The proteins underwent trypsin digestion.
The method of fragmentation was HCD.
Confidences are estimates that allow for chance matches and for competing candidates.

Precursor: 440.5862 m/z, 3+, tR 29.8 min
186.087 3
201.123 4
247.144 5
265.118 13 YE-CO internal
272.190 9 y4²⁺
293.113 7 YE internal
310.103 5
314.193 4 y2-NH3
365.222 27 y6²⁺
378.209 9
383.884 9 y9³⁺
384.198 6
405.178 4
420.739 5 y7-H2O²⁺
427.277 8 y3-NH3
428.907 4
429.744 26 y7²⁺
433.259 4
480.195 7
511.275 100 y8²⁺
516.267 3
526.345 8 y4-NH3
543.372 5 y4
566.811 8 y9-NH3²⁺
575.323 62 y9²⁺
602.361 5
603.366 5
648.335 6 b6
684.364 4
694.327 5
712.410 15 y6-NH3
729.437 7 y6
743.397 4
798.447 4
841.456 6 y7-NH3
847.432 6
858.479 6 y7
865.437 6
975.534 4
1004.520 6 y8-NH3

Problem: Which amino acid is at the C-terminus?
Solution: The residue is arginine (R).

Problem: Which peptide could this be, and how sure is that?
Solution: GIKYEGEVIRR [99%]